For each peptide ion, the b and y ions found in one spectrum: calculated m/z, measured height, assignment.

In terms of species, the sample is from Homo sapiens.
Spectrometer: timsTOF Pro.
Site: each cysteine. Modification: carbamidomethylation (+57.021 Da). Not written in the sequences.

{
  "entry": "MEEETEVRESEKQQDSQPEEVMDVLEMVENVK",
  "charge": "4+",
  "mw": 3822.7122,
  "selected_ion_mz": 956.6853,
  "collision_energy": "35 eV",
  "moz": [246.18, 360.19, 360.22, 390.13, 481.25, 489.27, 530.79, 588.30, 588.34, 610.76, 653.82, 703.36, 719.38, 739.33, 749.27, 803.36, 848.42, 880.93, 961.50, 1004.44, 1032.44, 1060.57, 1175.60, 1210.01, 1259.55, 1306.64, 1382.58, 1432.12],
  "I": [12, 70, 49, 40, 55, 90, 70, 27, 90, 38, 93, 86, 65, 35, 6, 39, 100, 20, 42, 5, 48, 27, 15, 32, 46, 36, 52, 64],
  "assignment": ["y(2)", "y(6)++", "y(3)", "b(3)", "y(8)++", "y(4)", "y(9)++", "y(10)++", "y(5)", "b(10)++", "y(11)++", "y(12)++", "y(6)", "b(12)++", "b(6)", "b(13)++", "y(7)", "y(15)++", "y(8)", "b(8)", "b(17)++", "y(9)", "y(10)", "b(20)++", "b(21)++", "y(11)", "b(23)++", "b(24)++"]
}

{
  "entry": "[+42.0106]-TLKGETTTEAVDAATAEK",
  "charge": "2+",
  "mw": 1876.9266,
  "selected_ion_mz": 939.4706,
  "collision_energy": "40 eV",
  "moz": [276.16, 347.19, 385.24, 442.27, 448.24, 519.28, 571.31, 590.31, 672.36, 705.34, 773.40, 804.41, 874.45, 875.45, 1003.49, 1004.49, 1074.53, 1105.54, 1173.60, 1206.58, 1359.66],
  "I": [48, 46, 31, 39, 35, 19, 100, 63, 62, 5, 47, 39, 33, 57, 30, 32, 30, 31, 38, 38, 30],
  "assignment": ["y(2)", "y(3)", "b(3)", "b(4)", "y(4)", "y(5)", "b(5)", "y(6)", "b(6)", "y(7)", "b(7)", "y(8)", "b(8)", "y(9)", "b(9)", "y(10)", "b(10)", "y(11)", "b(11)", "y(12)", "b(13)"]
}

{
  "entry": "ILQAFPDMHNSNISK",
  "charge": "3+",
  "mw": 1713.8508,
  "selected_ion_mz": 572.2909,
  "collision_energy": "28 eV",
  "moz": [234.14, 347.23, 355.23, 400.21, 465.73, 523.24, 548.30, 571.77, 573.34, 645.30, 662.35, 680.82, 744.85, 799.41, 801.39, 930.45, 1045.47, 1142.53, 1289.59],
  "I": [45, 57, 64, 97, 58, 80, 100, 39, 60, 83, 40, 48, 49, 53, 40, 51, 40, 36, 28],
  "assignment": ["y(2)", "y(3)", "b(3)", "y(7)++", "y(8)++", "y(9)++", "y(5)", "y(10)++", "b(5)", "y(11)++", "y(6)", "y(12)++", "y(13)++", "y(7)", "y(14)++", "y(8)", "y(9)", "y(10)", "y(11)"]
}

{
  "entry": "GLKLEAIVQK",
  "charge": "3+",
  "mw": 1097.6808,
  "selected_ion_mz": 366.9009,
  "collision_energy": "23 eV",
  "moz": [299.21, 374.24, 412.29, 464.79, 487.32, 541.33, 558.36, 612.37, 687.40, 800.49],
  "I": [100, 62, 40, 77, 39, 68, 56, 71, 10, 76],
  "assignment": ["b(3)", "y(3)", "b(4)", "y(8)++", "y(4)", "b(5)", "y(5)", "b(6)", "y(6)", "y(7)"]
}

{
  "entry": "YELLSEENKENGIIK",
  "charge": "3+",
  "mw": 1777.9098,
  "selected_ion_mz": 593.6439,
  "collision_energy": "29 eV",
  "moz": [260.20, 293.11, 401.25, 406.20, 458.27, 522.79, 544.35, 587.31, 630.83, 673.39, 687.37, 743.91, 808.43, 915.53, 1044.57, 1173.61, 1260.64],
  "I": [90, 66, 53, 48, 37, 71, 66, 37, 100, 35, 96, 66, 51, 47, 28, 27, 33],
  "assignment": ["y(2)", "b(2)", "y(7)++", "b(3)", "y(8)++", "y(9)++", "y(5)", "y(10)++", "y(11)++", "y(6)", "y(12)++", "y(13)++", "y(14)++", "y(8)", "y(9)", "y(10)", "y(11)"]
}

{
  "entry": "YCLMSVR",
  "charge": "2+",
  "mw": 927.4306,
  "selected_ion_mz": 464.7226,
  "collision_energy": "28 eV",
  "moz": [361.22, 437.19, 492.26, 605.34, 765.37],
  "I": [31, 24, 50, 100, 45],
  "assignment": ["y(3)", "b(3)", "y(4)", "y(5)", "y(6)"]
}

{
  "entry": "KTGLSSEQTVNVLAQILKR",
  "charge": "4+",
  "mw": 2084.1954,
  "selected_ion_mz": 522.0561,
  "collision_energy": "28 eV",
  "moz": [303.21, 400.26, 416.30, 421.28, 470.82, 487.29, 527.84, 529.38, 574.32, 657.44, 691.93, 703.36, 728.48, 831.42, 841.56, 932.47, 940.63, 1054.67],
  "I": [58, 56, 45, 57, 44, 81, 56, 19, 57, 39, 58, 33, 100, 32, 11, 51, 60, 31],
  "assignment": ["y(2)", "b(4)", "y(3)", "y(7)++", "y(8)++", "b(5)", "y(9)++", "y(4)", "b(6)", "y(5)", "y(12)++", "b(7)", "y(6)", "b(8)", "y(7)", "b(9)", "y(8)", "y(9)"]
}

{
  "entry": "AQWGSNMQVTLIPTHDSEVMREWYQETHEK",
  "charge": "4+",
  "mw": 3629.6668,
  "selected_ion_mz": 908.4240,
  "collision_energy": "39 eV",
  "moz": [322.16, 386.18, 386.19, 413.21, 443.20, 514.26, 530.24, 643.30, 644.28, 703.33, 775.32, 903.38, 926.42, 934.43, 983.93, 998.47, 1002.45, 1052.46, 1102.99, 1103.49, 1151.51, 1191.57, 1216.58, 1315.12, 1405.65, 1635.76],
  "I": [80, 95, 36, 44, 49, 75, 73, 40, 73, 100, 57, 8, 51, 43, 54, 69, 22, 68, 58, 43, 45, 47, 27, 47, 68, 9],
  "assignment": ["y(5)++", "b(3)", "y(6)++", "y(3)", "b(4)", "y(4)", "b(5)", "y(5)", "b(6)", "y(10)++", "b(7)", "b(8)", "y(14)++", "y(7)", "y(15)++", "b(18)++", "b(9)", "y(16)++", "y(17)++", "b(10)", "y(18)++", "b(21)++", "b(11)", "y(21)++", "y(10)", "y(12)"]
}

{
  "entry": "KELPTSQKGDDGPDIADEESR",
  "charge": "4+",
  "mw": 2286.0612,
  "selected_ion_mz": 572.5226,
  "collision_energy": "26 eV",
  "moz": [262.15, 371.23, 391.19, 468.28, 520.24, 569.33, 602.26, 628.81, 635.26, 656.36, 688.28, 706.30, 734.85, 784.42, 791.39, 819.38, 912.51, 934.41],
  "I": [69, 78, 15, 41, 58, 56, 79, 36, 93, 7, 45, 78, 100, 77, 53, 40, 42, 7],
  "assignment": ["y(2)", "b(3)", "y(3)", "b(4)", "y(4)", "b(5)", "y(11)++", "b(12)++", "y(5)", "b(6)", "y(13)++", "y(6)", "b(14)++", "b(7)", "b(15)++", "y(7)", "b(8)", "y(8)"]
}

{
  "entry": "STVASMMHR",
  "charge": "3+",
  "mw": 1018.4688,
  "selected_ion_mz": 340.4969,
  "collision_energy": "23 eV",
  "moz": [312.18, 366.67, 443.22, 574.26, 661.29, 732.33],
  "I": [91, 85, 100, 62, 48, 62],
  "assignment": ["y(2)", "y(6)++", "y(3)", "y(4)", "y(5)", "y(6)"]
}